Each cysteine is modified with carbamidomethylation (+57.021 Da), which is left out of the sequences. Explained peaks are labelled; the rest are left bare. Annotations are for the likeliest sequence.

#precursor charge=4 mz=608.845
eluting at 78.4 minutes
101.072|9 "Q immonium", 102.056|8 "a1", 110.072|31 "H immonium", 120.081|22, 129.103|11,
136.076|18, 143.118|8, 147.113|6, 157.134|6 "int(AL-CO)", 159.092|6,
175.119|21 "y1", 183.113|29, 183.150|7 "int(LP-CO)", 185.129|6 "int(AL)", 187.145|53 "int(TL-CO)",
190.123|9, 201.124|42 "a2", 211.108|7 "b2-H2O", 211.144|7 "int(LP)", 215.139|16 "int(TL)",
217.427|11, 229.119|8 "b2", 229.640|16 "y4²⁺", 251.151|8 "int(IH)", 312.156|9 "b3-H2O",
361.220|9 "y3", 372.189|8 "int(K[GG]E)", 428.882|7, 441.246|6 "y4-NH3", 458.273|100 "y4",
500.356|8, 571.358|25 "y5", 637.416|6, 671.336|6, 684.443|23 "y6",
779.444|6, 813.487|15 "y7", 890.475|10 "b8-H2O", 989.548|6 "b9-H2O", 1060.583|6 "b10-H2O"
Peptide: EVTLIHSQVALADK[GG]ELLPSVR
Assignment confidence: 90%
Modifications: a diglycine remnant of ubiquitin on K14
Chemical formula: C107H182N30O34
Intensity explained: 75%
Bonds covered: 7 of 20
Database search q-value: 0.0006
Protein match: Ferroptosis suppressor protein 1 (AIFM2, Q9BRQ8)
Position in protein: 169-189
Organism: Homo sapiens
Stretches of unproven order: E1-V2, T3-K14, S19-V20

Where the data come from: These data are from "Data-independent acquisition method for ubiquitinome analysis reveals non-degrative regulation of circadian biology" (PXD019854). Sample source (organism): Homo sapiens. Sample details: strain: U2OS; material: cells; treatment: MG132 (proteasome inhibitor); dose: 10 µM; time: 4 h; medium: DMEM with 10% fetal bovine serum; extract: diGly (K-ε-GG) antibody enrichment; fraction: pool P2. Digest: trypsin. Run on Q Exactive, fragmented with HCD.